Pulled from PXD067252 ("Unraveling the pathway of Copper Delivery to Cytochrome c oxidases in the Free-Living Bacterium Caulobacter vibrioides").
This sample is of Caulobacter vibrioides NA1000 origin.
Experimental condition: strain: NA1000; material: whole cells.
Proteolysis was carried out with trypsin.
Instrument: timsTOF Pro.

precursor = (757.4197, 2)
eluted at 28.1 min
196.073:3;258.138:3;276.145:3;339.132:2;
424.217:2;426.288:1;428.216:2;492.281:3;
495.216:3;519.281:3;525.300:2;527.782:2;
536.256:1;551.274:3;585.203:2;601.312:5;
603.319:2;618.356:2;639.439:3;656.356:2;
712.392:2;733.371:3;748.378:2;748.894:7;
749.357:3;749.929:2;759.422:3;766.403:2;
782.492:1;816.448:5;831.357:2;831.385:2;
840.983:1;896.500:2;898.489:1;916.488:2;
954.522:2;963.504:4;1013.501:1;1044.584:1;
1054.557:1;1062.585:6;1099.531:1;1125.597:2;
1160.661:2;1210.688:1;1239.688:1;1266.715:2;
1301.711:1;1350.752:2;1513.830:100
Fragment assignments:
618.356	y6
733.371	y7
424.217	y8++
426.288	b4
896.500	b8
1054.557	b10
527.782	b10++
1125.597	b11
601.312	y6-NH3
519.281	b10-NH3++
748.894	p-NH3++
1513.830	p
Call: RGLVQINDTGAIEK (90%)
Mods: none | Molecular formula: C64H112N20O22 | Monoisotopic mass: 1512.8260 Da | Precursor mass error: -0.8 ppm | Intensity explained: 60% | Protein's organism: Caulobacter vibrioides | Neutral mass: 1512.825 Da | Order not shown by the fragments: R1-V4, Q5-I6, T9-G10, I12-K14